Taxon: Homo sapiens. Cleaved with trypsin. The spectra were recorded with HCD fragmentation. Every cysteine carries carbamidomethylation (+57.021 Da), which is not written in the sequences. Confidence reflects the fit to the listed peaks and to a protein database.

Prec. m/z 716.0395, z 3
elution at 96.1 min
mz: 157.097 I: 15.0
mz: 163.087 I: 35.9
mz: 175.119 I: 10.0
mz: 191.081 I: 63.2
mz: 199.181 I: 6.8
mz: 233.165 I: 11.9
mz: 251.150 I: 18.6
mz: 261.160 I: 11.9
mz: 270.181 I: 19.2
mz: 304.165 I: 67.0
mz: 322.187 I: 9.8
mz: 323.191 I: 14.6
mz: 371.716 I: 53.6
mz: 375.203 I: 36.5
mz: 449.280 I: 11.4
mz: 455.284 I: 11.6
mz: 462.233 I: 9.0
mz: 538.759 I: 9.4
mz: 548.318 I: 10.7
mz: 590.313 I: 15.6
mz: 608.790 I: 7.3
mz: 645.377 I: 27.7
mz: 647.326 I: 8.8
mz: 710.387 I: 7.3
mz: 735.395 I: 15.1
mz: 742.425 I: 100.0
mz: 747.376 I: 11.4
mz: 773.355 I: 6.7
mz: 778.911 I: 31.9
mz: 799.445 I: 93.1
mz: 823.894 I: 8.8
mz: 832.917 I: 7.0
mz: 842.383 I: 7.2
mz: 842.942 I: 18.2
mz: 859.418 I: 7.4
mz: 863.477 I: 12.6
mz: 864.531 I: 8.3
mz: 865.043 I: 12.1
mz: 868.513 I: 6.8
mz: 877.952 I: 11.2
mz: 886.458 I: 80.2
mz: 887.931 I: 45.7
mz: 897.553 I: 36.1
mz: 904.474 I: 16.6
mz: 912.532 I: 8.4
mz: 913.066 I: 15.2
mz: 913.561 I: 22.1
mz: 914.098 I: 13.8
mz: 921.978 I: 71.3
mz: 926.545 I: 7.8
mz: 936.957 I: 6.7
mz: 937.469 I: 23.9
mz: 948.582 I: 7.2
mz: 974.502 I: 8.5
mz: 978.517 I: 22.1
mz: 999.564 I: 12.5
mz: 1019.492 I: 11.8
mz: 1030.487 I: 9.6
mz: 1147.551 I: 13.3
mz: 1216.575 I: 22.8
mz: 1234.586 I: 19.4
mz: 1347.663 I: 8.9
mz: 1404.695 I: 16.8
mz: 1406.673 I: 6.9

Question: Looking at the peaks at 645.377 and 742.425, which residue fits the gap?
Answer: Between the peaks lies a gap of 97.048, matching proline (P), for which the residue mass is 97.053.

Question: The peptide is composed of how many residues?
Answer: Length: 20 residues.

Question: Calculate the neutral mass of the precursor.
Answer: It comes to 2145.097 Da, via (m/z − 1.00728) × 3.

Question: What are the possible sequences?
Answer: [Carbamyl]-FLASQSADRGASLGPPPYLR, probability 0.99

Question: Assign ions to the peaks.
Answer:
- y1, 175.119
- y4, 548.318
- y5, 645.377
- y5++, 323.191
- y6, 742.425
- y6++, 371.716
- y7, 799.445
- y8, 912.532
- y9, 999.564
- y14++, 735.395
- y15++, 778.911
- y16++, 842.942
- y17++, 886.458
- y18++, 921.978
- y19++, 978.517
- b1, 191.081
- b2, 304.165
- b3, 375.203
- b4, 462.233
- b9, 1019.492
- b10++, 538.759
- b11, 1147.551
- b12, 1234.586
- b13, 1347.663
- b14, 1404.695
- y17-NH3++, 877.952
- b12-H2O, 1216.575
- b12-H2O++, 608.790
- a1, 163.087

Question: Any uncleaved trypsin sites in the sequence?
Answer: 1 skipped, after R9.